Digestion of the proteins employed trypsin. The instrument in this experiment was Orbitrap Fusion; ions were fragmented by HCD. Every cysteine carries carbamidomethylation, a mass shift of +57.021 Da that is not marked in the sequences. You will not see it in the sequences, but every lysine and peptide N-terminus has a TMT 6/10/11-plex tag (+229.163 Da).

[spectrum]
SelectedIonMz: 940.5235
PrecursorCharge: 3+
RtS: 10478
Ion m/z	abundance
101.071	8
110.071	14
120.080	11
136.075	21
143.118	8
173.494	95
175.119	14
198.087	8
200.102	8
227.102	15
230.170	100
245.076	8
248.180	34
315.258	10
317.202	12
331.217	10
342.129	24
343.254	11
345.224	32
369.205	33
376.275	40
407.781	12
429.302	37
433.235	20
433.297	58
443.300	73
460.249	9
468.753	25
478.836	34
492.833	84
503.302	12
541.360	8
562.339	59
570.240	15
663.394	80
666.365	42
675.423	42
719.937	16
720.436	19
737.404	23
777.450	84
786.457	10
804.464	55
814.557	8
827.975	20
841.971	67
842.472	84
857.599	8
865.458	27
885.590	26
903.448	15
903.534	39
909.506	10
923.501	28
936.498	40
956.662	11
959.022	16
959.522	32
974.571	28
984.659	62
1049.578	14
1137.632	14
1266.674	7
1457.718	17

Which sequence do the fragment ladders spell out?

Precursor record: m/z 940.5235 | charge 3+ | neutral mass 2818.549 Da.

With water plus a proton (19.018) as the starting point, the y ladder from the C-terminus reads:
y1 376.275: +357.257 = K(+229.16)
y2 433.297: +57.022 = G
y3 562.339: +129.042 = E
y4 675.423: +113.084 = L/I
y5 804.464: +129.041 = E
y6 903.534: +99.070 = V
y7 974.571: +71.037 = A
y8 1137.632: +163.061 = Y
y9 1266.674: +129.042 = E
Mass difference, last y ion to MH+: 1552.88 = a gap, not read here

b ladder as read from the N-terminus, with a proton (1.007) as the base:
b1 343.254: +342.247 = L/I with the terminal +229.16
b3 814.557: +471.303 = a mass that would fit K(+229.16) + N
b4 885.590: +71.033 = A
b5 984.659: +99.069 = V

Between the cleavages of b 984.659 and y 1266.674, by the precursor mass: 569.23 = a gap, not read here

Result: L[471.303]AV[569.23]EYAVELEGK, incomplete where a mass is shown. Mass does not tell L from I, so L stands for either.

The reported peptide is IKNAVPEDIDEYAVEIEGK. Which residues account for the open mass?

The gap of 471.303 is K(tmt)N, calculated 471.301.
The gap of 569.23 is PEDID, calculated 569.233.
Total: 2818.557 Da calculated, 2818.549 Da from the precursor.

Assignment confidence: 99%
Assigned peaks: 376.275 y1, 433.297 y2, 562.339 y3, 675.423 y4, 804.464 y5, 903.534 y6, 974.571 y7, 1137.632 y8, 1266.674 y9, 343.254 b1, 814.557 b3, 407.781 b3++, 885.590 b4, 443.300 b4++, 984.659 b5, 492.833 b5++, 541.360 b6++, 663.394 b8++, 719.937 b9++, 777.450 b10++, 841.971 b11++, 923.501 b12++, 959.022 b13++, 786.457 y5-H2O, 315.258 a1, 857.599 a4, 956.662 a5, 227.102 int PE, 245.076 int ED, 342.129 int PED, 570.240 int PEDID, 136.075 Y immonium, 230.170 cleaved tag, 720.436 b9++ isotope, 842.472 b11++ isotope, 959.522 b13++ isotope